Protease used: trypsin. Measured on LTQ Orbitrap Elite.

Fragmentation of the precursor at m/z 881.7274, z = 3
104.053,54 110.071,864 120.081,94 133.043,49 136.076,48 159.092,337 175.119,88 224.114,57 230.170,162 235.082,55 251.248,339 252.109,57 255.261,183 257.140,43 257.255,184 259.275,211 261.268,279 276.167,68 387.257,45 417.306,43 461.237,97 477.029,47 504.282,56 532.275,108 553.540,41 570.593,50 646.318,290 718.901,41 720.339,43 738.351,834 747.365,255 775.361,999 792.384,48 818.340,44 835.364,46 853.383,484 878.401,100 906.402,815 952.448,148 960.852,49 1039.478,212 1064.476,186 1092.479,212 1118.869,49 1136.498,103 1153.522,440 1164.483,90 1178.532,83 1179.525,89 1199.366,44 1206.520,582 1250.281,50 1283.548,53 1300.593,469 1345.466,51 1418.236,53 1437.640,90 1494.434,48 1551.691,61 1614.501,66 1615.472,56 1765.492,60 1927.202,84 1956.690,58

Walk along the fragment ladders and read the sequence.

Precursor (3+) at m/z 881.7274: neutral mass 2642.160 Da.

y ions: C-terminus first, starting mass water plus a proton (19.018):
y1 175.119: +156.101 = R
y2 276.167: +101.048 = T
y ion 738.351: +462.184 = residues left unassigned
y ion 853.383: +115.032 = maybe D
y ion 952.448: +99.065 = V
y ion 1039.478: +87.030 = S
y ion 1153.522: +114.044 = N
y ion 1300.593: +147.071 = F
y ion 1437.640: +137.047 = H
y ion 1551.691: +114.051 = N
The whole peptide (MH+) lies 1091.48 above the last y ion, matching residues left unassigned

b ladder, starting at 1.007 for a proton, read from the N-terminus:
b2 461.237: +460.230 = a gap (could be A + C(+57.02), after taking off the terminal +229.16, in either order)
b3 532.275: +71.038 = A
b4 646.318: +114.043 = N
b5 775.361: +129.043 = E
b6 906.402: +131.041 = M
b7 1092.479: +186.077 = W
b8 1206.520: +114.041 = N

Combined: <gap 460.230>ANEMWNHFNSV<gap 115.032><gap 462.184>TR. These steps give only the mass of each gap.

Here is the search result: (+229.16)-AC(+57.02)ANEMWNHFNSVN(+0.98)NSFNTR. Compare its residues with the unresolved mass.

Gap 460.230 -> (+229.16)-AC(+57.02) (460.231)
Gap 115.032 -> N(+0.98) (115.027)
Gap 462.184 -> NSFN (462.186)
Whole peptide: calculated 2642.159 Da, measured 2642.160.

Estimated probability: 99%
Peak identities:
175.12	y1
276.17	y2
738.35	y6
853.38	y7
952.45	y8
1039.48	y9
1153.52	y10
1300.59	y11
1437.64	y12
1551.69	y13
461.24	b2
532.28	b3
646.32	b4
775.36	b5
906.40	b6
1092.48	b7
1206.52	b8
720.34	y6-H2O
835.36	y7-H2O
1136.50	y10-NH3
504.28	a3
747.37	a5
878.40	a6
1178.53	a8
224.11	int. NH-CO
252.11	int. NH
104.05	imm(M)
110.07	imm(H)
120.08	imm(F)
133.04	imm(C(cam))
159.09	imm(W)
230.17	cleaved tag